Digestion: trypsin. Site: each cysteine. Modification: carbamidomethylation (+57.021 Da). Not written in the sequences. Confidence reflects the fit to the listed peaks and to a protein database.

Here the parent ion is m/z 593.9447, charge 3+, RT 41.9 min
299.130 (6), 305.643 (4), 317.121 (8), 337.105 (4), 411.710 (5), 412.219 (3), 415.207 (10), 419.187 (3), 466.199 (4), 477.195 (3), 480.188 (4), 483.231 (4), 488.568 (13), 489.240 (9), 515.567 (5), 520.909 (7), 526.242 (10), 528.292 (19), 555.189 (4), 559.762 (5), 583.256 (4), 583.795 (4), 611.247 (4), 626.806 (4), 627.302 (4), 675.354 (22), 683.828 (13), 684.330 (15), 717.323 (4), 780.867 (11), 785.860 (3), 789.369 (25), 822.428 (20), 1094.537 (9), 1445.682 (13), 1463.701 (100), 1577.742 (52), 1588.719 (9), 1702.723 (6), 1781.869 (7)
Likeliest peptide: AMNPNSAGSQFFIMHK, 99%
Modified residues: none
Calculated mass: 1778.8232 Da
Precursor error: -6.2 ppm
Share of listed intensity explained: 72%
Precursor neutral mass: 1778.812 Da
Order taken from the database: A1-M2, S6-A7, G8-Q10, M14-K16
Fragment ions: 415.207 y3 | 488.568 y13^3+ | 528.292 y4 | 626.806 y11^2+ | 627.302 y11^2+ iso1 | 675.354 y5 | 683.828 y12^2+ | 684.330 y12^2+ iso1 | 780.867 y14-NH3^2+ | 789.369 y14^2+ | 822.428 y6 | 1094.537 y9 | 1445.682 y13-H2O | 1463.701 y13 | 1577.742 y14